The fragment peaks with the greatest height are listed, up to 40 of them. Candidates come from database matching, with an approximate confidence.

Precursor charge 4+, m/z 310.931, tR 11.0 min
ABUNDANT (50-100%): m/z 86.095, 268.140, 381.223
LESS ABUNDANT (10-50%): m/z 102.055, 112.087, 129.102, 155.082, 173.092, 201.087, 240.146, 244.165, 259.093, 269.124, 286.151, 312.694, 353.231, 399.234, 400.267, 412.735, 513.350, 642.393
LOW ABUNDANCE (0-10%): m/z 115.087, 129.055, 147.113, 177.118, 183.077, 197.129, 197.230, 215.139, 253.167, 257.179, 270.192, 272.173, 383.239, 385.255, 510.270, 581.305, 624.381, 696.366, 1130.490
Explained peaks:
m/z 147.11: y1
m/z 244.17: y2
m/z 400.27: y3
m/z 513.35: y4
m/z 257.18: y4(2+)
m/z 642.39: y5
m/z 286.15: b2
m/z 399.23: b3
m/z 129.10: y1-H2O
m/z 383.24: y3-NH3
m/z 624.38: y5-H2O
m/z 312.69: y5-H2O(2+)
m/z 412.74: y7-H2O(2+)
m/z 268.14: b2-H2O
m/z 269.12: b2-NH3
m/z 381.22: b3-H2O
m/z 510.27: b4-H2O
m/z 581.31: b5-H2O
m/z 102.06: a1
m/z 173.09: int. EA-CO
m/z 183.08: int. EA-H2O
m/z 201.09: int. EA
m/z 270.19: int. RL
m/z 86.10: L/I immonium
m/z 112.09: R-NH3 immonium
Rank 1: ERLEAEIRPK (99%)
Mods: none | Formula: C53H93N17O17 | Monoisotopic mass: 1239.6935 Da | Intensity explained: 80% | Protein match: Mitochondrial import inner membrane translocase subunit TIM16 (SMACR_00724, A0A8S8ZXV9) | Location: 148-157 | Neutral mass: 1239.695 Da

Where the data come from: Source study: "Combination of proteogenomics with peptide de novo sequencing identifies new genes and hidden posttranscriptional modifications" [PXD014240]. Taxonomy: Sordaria macrospora. The sample: strain: R19027 (wild type); genotype: wild type; genome: PRJNA391581; material: mycelium; time: 7 days; medium: BMM liquid medium; method: trypsin digestion, pH 8. Protein digestion was performed with trypsin.